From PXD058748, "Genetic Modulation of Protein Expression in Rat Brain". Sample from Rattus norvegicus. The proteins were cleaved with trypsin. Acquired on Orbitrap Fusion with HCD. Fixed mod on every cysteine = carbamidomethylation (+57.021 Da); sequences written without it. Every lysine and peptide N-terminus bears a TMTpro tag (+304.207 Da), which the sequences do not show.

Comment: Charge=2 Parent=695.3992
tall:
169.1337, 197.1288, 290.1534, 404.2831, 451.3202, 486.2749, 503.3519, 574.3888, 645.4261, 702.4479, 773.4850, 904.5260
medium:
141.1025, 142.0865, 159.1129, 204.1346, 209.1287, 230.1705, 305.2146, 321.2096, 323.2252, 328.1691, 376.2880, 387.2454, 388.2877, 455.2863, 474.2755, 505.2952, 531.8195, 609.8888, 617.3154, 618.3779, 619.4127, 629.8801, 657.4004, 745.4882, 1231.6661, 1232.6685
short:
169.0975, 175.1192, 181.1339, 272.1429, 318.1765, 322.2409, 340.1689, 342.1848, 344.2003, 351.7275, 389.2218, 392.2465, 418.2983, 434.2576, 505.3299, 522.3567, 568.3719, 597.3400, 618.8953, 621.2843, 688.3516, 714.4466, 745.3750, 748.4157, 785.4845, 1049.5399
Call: VLGAGAGAWGAR
Certainty: 95%
Formula: C56[13C]7H101N17[15N]2O16; Monoisotopic mass: 1388.7849 Da; Share of listed intensity explained: 32%; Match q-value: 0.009; Protein: TATA-box binding protein associated factor 9b (Taf9b, A0A0G2K6Z1); Position in protein: 18-29; Protein's organism: Rattus norvegicus; Order not fixed by the main ion series: L2-G3, G7-A11
Marked peaks: 175.1192 y1 | 305.2146 intact tag | 376.2880 a1 | 404.2831 b1 | 574.3888 b3 | 617.3154 y6 | 645.4261 b4 | 688.3516 y7 | 702.4479 b5 | 745.3750 y8 | 745.4882 a6 | 773.4850 b6